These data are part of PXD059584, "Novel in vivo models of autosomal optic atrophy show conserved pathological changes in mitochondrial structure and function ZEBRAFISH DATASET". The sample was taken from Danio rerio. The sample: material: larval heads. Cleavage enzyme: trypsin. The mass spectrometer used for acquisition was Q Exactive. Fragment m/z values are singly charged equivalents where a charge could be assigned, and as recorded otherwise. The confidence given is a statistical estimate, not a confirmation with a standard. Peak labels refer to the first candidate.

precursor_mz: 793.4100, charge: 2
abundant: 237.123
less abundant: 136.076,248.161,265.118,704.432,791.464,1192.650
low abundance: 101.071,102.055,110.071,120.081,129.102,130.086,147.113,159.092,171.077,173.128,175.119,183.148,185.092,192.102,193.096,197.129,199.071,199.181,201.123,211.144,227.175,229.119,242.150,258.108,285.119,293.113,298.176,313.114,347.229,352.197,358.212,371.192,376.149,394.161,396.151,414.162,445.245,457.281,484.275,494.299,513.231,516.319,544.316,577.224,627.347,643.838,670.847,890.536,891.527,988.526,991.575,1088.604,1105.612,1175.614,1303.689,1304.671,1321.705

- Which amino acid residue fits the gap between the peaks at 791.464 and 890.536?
  With a residue mass of 99.068, valine (V) matches the gap of 99.072.

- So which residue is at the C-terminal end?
  Lysine, i.e. K.

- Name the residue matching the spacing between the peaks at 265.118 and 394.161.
  The observed gap, 129.043, agrees with the residue mass of glutamate (E), 129.043.

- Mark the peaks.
  147.11 -> y1 +K | 248.16 -> y2 +T | 347.23 -> y3 +V | 494.30 -> y4 +F | 704.43 -> y6 +PL | 791.46 -> y7 +S | 890.54 -> y8 +V | 991.58 -> y9 +T | 1105.61 -> y10 +N | 1192.65 -> y11 +S | 1321.71 -> y12 +E | 265.12 -> b2 +TY | 394.16 -> b3 +E | 129.10 -> y1-H2O | 130.09 -> y1-NH3 | 1088.60 -> y10-NH3 | 544.32 -> y10-H2O 2+ | 1303.69 -> y12-H2O | 1304.67 -> y12-NH3 | 376.15 -> b3-H2O | 577.22 -> b5-H2O | 237.12 -> a2 | 173.13 -> internal TV-CO | 183.15 -> internal PL-CO | 185.09 -> internal SP | 201.12 -> internal TV | 211.14 -> internal PL | 293.11 -> internal YE | 298.18 -> internal SPL | 358.21 -> internal PLF | 445.25 -> internal SPLF | 457.28 -> internal PLFV | 102.06 -> imm. E | 120.08 -> imm. F | 136.08 -> imm. Y

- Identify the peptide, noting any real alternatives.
  TYESNTVSPLFVTK
Estimated confidence: near certain, 99%

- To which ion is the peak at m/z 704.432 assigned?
  m/z 704.432 = y6; the last 6 residues (PLFVTK), charge 1+.